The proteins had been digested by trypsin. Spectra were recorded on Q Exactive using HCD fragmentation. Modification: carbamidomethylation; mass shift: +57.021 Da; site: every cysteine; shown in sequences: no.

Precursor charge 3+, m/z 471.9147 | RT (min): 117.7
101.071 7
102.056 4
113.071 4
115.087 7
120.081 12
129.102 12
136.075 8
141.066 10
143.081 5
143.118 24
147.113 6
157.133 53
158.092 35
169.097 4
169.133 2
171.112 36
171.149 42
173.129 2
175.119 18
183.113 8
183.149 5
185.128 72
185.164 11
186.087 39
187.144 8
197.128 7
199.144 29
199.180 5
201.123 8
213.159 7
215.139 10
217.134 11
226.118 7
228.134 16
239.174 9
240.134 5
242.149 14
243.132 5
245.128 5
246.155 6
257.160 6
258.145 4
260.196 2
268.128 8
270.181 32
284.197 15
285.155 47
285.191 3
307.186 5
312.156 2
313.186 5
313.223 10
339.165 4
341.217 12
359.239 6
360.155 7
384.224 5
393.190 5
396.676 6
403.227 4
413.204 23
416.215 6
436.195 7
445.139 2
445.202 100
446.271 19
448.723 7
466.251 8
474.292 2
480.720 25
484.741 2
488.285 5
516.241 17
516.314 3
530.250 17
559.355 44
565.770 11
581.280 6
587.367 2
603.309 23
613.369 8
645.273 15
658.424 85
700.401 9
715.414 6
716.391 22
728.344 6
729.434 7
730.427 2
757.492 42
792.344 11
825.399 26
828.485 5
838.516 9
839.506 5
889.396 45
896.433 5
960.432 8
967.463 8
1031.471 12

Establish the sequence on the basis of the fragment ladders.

The 3+ precursor ion, m/z 471.9147, has neutral mass 1412.722 Da.

The y ladder begins at 19.018 (water plus a proton) and is read from the C-terminus:
y1 175.119: +156.101 = R
y2 246.155: +71.036 = A
y3 393.190: +147.035 = M(+15.99)
y4 530.250: +137.060 = H
y5 645.273: +115.023 = D
y6 792.344: +147.071 = F
y7 889.396: +97.052 = P
y8 960.432: +71.036 = A
y9 1031.471: +71.039 = A
End of the y ladder to MH+: 382.26 = a gap, not read here

Starting from a proton (1.007), the b series reads from the N-terminus:
b2 185.128: +184.121 = tentatively A + L/I, order unknown
b3 284.197: +99.069 = V

b 284.197 plus y 1031.471 differs from the neutral mass plus two protons by 99.07 = V

Partial sequence: [184.121]VVAAPFDHM(+15.99)AR.

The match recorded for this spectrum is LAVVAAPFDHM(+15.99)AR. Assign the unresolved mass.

LA weighs 184.121, for the gap of 184.121.
The peptide's calculated mass is 1412.723 Da.

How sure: 99%
Peaks accounted for:
imm(F)	120.081
a2	157.133
y1-NH3	158.092
y1	175.119
b2	185.128
internal-AAP	240.134
internal-VAA	242.149
y2	246.155
internal-AVV	270.181
b3	284.197
internal-AVVA	341.217
internal-PFD	360.155
y3	393.190
y6++	396.676
y7-CH4SO++	413.204
y7-H2O++	436.195
y7++	445.202
y8-CH4SO++	448.723
y4-CH4SO	466.251
y8++	480.720
y9++	516.241
y4	530.250
y10++	565.770
y5-CH4SO	581.280
y5	645.273
y6-CH4SO	728.344
y6	792.344
y7-CH4SO	825.399
y7	889.396
y8-CH4SO	896.433
y8	960.432
y9	1031.471